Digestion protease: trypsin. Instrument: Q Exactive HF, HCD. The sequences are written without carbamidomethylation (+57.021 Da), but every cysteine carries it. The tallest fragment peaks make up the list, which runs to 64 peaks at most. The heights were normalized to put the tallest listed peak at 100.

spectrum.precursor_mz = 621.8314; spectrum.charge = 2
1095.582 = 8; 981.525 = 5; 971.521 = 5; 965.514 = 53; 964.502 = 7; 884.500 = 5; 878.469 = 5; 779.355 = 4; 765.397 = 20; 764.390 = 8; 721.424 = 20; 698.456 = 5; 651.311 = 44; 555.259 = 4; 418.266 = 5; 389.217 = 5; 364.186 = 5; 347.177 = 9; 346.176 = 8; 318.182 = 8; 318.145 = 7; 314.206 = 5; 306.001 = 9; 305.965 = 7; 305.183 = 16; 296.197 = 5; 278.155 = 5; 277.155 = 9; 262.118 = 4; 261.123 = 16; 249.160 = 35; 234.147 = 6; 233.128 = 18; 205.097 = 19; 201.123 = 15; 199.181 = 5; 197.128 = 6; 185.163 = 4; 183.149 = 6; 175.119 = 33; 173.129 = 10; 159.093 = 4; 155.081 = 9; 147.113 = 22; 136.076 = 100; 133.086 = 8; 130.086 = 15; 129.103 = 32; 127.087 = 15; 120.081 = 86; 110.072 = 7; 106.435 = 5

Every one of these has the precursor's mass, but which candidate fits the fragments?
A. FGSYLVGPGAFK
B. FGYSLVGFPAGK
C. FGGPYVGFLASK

Answer C: FGGPYVGFLASK. Matches (b and y ions) = 3 for A, 3 for B and 10 for C.

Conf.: near certain, 99%
Peak annotations:
mz,ion
136.08,imm Y
120.08,imm F
129.10,y1-18
147.11,y1
721.42,y7
205.10,b2
233.13,internal PY-28
305.18,y3
261.12,internal PY
130.09,y1-17
127.09,internal GP-28
155.08,internal GP
1095.58,y11
318.18,internal GFL
318.15,internal GPY
964.50,y9-17
234.15,y2
981.53,y9
418.27,y4
884.50,y8
389.22,internal GFLA
262.12,b3